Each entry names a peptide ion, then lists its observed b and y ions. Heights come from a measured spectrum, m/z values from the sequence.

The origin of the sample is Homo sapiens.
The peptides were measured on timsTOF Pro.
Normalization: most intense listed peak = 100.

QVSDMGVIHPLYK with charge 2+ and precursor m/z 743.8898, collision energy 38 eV
310.176	29	y2
423.260	56	y3
430.193	96	b4
520.313	59	y4
561.234	50	b5
618.255	8	b6
657.372	100	y5
717.324	54	b7
770.456	50	y6
830.408	36	b8
926.546	15	y8
967.467	39	b9
1057.586	30	y9
1259.645	91	y11

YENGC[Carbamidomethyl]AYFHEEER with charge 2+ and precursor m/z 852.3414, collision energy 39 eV
293.113	43	b2
304.162	52	y2
433.204	46	y3
464.178	45	b4
562.247	40	y4
699.306	23	y5
846.374	100	y6
1005.377	46	b8
1009.437	64	y7
1080.474	32	y8
1142.436	40	b9
1240.505	26	y9
1297.527	11	y10
1411.570	34	y11

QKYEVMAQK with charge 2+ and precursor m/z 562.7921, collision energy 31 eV
257.161	7	b2
275.171	7	y2
346.208	16	y3
420.224	7	b3
477.249	20	y4
549.267	4	b4
576.317	38	y5
648.335	10	b5
705.360	42	y6
779.376	4	b6
850.413	14	b7
868.423	100	y7
978.471	2	b8
996.518	6	y8

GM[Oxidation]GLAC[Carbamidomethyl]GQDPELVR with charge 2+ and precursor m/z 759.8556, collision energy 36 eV
375.170	54	b4
446.207	89	b5
613.367	86	y5
728.394	54	y6
856.452	59	y7
913.474	100	y8
1073.504	42	y9

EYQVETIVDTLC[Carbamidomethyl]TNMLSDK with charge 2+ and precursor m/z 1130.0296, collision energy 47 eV
349.172	100	y3
421.172	76	b3
520.240	84	b4
649.283	82	b5
707.339	24	y6
750.330	78	b6
808.387	38	y7
962.483	93	b8
968.418	26	y8
1077.510	40	b9
1081.502	57	y9
1178.558	74	b10
1396.645	62	y12
1451.672	83	b12

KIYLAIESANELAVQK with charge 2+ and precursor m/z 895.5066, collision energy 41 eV
275.171	6	y2
405.250	100	b3
445.277	61	y4
518.334	69	b4
589.371	62	b5
687.404	33	y6
702.455	35	b6
831.497	30	b7
872.484	30	y8
918.529	29	b8
959.516	40	y9
1088.558	44	y10
1201.642	20	y11
1232.652	12	b11
1272.679	28	y12
1385.763	46	y13
1548.827	21	y14

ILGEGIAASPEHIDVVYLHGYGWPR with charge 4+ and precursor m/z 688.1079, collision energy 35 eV
272.172	41	y2
436.712	55	y7(2+)
470.261	36	b5
574.785	37	y9(2+)
588.306	51	b12(2+)
644.848	14	b13(2+)
673.854	76	y11(2+)
678.336	22	y5
725.419	38	b8
735.357	100	y6
856.439	34	y14(2+)
872.416	22	y7
969.487	67	y16(2+)
985.500	53	y8
1013.003	38	y17(2+)
1038.547	19	b11
1084.040	71	y19(2+)
1140.582	53	y20(2+)
1148.564	37	y9
1247.632	31	y10
1461.727	30	y12

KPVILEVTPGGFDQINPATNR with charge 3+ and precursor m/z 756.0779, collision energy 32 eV
438.307	56	b4
457.246	59	y8(2+)
461.247	45	y4
514.760	42	y9(2+)
517.816	51	b10(2+)
546.327	89	b11(2+)
551.392	45	b5
558.299	23	y5
588.294	47	y10(2+)
619.861	44	b12(2+)
672.342	100	y6
677.374	73	b13(2+)
680.434	36	b6
693.842	94	y13(2+)
741.404	69	b14(2+)
744.365	57	y14(2+)
779.503	67	b7
785.426	95	y7
797.946	64	b15(2+)
854.967	79	b16(2+)
880.550	79	b8
913.485	44	y8
1028.512	49	y9
1034.625	31	b10
1091.646	29	b11
1238.714	45	b12
1289.623	12	y12
1353.741	44	b13
1481.800	13	b14

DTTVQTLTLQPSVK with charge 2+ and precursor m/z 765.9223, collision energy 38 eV
430.266	62	y4
545.257	50	b5
558.325	28	y5
646.304	100	b6
671.409	87	y6
759.388	40	b7
772.456	91	y7
860.436	75	b8
885.540	55	y8
986.588	46	y9
1114.647	54	y10
1213.715	42	y11

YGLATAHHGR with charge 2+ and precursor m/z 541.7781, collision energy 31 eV
334.176	73	b3
369.199	48	y3
506.258	85	y4
506.261	53	b5
577.295	86	y5
577.298	66	b6
678.343	100	y6
749.380	9	y7
851.416	41	b8
862.464	61	y8
919.486	51	y9

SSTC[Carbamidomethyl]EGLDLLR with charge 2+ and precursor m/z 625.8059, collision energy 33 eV
401.287	45	y3
516.314	75	y4
629.398	83	y5
686.420	85	y6
815.462	52	y7
850.325	100	b8
963.409	66	b9
975.493	64	y8
1076.541	42	y9